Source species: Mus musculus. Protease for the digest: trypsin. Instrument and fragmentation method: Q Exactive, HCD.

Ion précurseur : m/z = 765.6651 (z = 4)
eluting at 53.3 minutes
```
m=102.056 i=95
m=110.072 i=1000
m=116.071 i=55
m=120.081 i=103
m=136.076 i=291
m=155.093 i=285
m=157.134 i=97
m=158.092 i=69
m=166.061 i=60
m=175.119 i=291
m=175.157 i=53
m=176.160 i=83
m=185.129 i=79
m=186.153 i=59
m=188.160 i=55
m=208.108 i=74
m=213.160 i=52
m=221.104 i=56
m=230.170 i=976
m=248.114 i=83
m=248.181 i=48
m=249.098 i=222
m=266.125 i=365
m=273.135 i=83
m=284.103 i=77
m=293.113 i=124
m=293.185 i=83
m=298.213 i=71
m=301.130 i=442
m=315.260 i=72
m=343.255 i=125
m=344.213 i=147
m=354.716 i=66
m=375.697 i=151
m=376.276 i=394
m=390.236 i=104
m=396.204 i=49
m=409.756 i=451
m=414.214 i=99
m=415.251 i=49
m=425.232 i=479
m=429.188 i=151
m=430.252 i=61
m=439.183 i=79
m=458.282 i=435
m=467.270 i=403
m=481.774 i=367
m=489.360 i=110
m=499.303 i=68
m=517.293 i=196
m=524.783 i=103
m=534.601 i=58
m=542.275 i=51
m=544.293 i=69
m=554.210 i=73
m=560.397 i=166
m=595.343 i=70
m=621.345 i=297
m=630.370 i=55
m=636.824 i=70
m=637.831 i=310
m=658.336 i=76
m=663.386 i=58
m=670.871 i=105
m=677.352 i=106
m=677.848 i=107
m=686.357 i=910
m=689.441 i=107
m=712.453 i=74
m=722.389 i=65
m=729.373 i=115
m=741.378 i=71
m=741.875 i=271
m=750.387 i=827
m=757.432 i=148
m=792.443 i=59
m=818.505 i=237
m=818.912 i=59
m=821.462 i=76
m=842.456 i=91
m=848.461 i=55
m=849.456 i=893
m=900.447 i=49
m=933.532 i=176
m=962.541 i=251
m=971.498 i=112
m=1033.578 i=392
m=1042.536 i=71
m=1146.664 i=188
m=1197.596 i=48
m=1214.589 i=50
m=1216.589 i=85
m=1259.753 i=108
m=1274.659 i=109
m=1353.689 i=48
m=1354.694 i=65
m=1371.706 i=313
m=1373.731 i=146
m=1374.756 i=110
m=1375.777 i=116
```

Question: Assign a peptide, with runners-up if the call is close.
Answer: (+229.16)-K(+100.02)YEVLALLYHEPPEDDK(+229.16)ASQR
Chance of being right: 90%

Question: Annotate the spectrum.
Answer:
imm. H: 110.072
tag ion: 230.170
y10^2+: 686.357
b4: 849.456
b3: 750.387
b4^2+: 425.232
y5^2+: 409.756
internal YH: 301.130
b1: 458.282
y6^2+: 467.270
b6: 1033.578
b5^2+: 481.774
y10: 1371.706
y9^2+: 637.831
b2: 621.345
imm. Y: 136.076
y1: 175.119
y11-H2O^2+: 741.875
b5: 962.541
y5: 818.505
b6^2+: 517.293
b7: 1146.664
y6: 933.532
b3^2+: 375.697
internal YE: 293.113
y9: 1274.659
b8: 1259.753
y10-NH3^2+: 677.848
y10-H2O^2+: 677.352
internal LLY: 390.236
y7^2+: 524.783
internal LYH: 414.214
internal LA-CO: 157.134
imm. E: 102.056
internal YH-CO: 273.135
internal LA: 185.129
internal PPED: 439.183
a4: 821.462
internal PPEDD: 554.210
internal LAL: 298.213
y1-NH3: 158.092
a3: 722.389
y10-H2O 13C: 1354.694
internal VL: 213.160
y10-H2O: 1353.689

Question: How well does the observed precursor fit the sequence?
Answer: Against the calculated m/z of 765.6577, the error is +9.7 ppm.

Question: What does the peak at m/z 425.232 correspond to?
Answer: m/z 425.232 is due to b4^2+, that is, the first 4 residues (KYEV), charge 2+.

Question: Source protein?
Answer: Calsequestrin-1 (Casq1, O09165), residues 63 to 83.